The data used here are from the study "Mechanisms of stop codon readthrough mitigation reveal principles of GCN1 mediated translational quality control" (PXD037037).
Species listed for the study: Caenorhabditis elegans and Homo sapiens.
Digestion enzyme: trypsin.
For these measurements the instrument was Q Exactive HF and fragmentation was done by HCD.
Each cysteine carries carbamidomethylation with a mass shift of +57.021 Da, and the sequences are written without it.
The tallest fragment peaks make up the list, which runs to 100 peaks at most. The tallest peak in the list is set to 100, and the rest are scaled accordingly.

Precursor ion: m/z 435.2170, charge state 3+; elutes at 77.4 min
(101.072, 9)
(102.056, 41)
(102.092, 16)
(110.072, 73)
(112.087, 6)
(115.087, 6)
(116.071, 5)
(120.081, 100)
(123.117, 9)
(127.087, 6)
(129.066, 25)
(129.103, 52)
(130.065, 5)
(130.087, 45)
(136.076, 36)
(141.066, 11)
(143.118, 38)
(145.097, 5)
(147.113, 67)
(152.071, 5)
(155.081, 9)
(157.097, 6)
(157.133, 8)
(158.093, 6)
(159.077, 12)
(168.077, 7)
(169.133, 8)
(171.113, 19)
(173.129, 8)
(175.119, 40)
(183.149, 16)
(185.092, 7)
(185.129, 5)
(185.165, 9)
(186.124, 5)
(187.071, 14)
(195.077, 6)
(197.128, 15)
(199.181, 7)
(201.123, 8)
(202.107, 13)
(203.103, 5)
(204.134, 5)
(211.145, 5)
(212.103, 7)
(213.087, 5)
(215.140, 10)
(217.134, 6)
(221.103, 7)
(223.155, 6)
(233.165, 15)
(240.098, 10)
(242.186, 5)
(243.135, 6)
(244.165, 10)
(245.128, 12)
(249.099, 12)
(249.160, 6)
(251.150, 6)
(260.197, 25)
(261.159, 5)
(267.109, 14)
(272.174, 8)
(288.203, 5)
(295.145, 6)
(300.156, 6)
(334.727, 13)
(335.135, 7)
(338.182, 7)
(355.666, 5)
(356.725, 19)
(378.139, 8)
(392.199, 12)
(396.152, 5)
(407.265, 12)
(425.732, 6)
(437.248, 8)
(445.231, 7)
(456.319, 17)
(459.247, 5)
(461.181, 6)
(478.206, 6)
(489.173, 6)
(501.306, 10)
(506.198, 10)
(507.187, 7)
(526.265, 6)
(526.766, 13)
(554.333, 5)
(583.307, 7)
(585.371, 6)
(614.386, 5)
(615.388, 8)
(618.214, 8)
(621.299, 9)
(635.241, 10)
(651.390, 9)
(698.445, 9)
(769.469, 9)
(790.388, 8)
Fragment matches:
m/z 147.113: y1
m/z 260.197: y2
m/z 407.265: y3
m/z 204.134: y3++
m/z 554.333: y4
m/z 651.390: y5
m/z 459.247: y7++
m/z 392.199: y9+++
m/z 129.103: y1-H2O
m/z 130.087: y1-NH3
m/z 242.186: y2-H2O
m/z 240.098: b2-H2O
m/z 506.198: b4-H2O
m/z 507.187: b4-NH3
m/z 635.241: b5-H2O
m/z 102.056: a1
m/z 378.139: int EHE-H2O
m/z 396.152: int EHE
m/z 101.072: imm Q
m/z 110.072: imm H
m/z 120.081: imm F
Possible peptides:
1. EQEHEPFFIK | almost certain, 99%
PTMs: none; Molecular formula: C61H86N14O18; Theoretical neutral mass: 1302.6245 Da; Explained intensity: 40%; From protein: Delta(5) fatty acid desaturase fat-4 (fat-4, G5EG11); Protein's organism: Caenorhabditis elegans; Residues the ladder does not order: Q2-E3, H4-E5